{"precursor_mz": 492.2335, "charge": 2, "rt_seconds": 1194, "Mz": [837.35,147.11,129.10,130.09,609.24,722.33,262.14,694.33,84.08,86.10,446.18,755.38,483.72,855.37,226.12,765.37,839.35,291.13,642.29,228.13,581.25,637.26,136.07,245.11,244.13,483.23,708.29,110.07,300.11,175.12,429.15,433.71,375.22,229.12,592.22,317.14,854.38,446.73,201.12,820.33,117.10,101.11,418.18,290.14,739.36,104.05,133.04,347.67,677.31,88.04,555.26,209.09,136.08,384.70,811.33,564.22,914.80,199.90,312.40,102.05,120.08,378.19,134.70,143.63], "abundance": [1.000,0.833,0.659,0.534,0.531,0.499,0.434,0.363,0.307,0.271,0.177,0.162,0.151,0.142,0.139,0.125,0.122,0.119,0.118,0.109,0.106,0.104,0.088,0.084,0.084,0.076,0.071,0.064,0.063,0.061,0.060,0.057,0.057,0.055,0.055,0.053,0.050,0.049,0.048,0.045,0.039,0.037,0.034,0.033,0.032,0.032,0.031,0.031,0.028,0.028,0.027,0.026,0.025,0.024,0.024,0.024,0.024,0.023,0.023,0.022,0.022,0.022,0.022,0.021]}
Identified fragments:
m/z 84.08: immonium K-NH3
m/z 86.10: immonium L/I
m/z 88.04: immonium D
m/z 101.11: immonium K
m/z 102.05: immonium E
m/z 129.10: y1-H2O
m/z 130.09: y1-NH3
m/z 133.04: a1
m/z 136.07: immonium Y
m/z 147.11: y1
m/z 201.12: internal-LD-CO
m/z 229.12: internal-LD
m/z 244.13: y2-H2O
m/z 245.11: y2-NH3
m/z 262.14: y2
m/z 300.11: b2-NH3
m/z 317.14: b2
m/z 375.22: y3
m/z 418.18: a3
m/z 429.15: b3-NH3
m/z 446.18: b3
m/z 483.23: parent-H2O^2+
m/z 483.72: parent-NH3^2+
m/z 581.25: a4
m/z 592.22: b4-NH3
m/z 609.24: b4
m/z 694.33: a5
m/z 722.33: b5
m/z 820.33: b6-NH3
m/z 837.35: b6
Putative peptide: C(cam)REYLDK (prob. 98%)
PTMs: carbamidomethylation on C1 | Molecular formula: C41H66N12O14S | Calculated mass: 982.4542 Da | Explained intensity: 77% | Backbone bonds with an ion: 5 of 6 | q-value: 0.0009 | Measured neutral mass: 982.452 Da

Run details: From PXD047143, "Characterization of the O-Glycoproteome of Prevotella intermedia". Organism of origin: Prevotella intermedia ATCC 25611 = DSM 20706. Conditions of this sample: strain: ATCC 25611. Enzyme used for proteolysis: trypsin. Spectra were acquired on Orbitrap Fusion Lumos.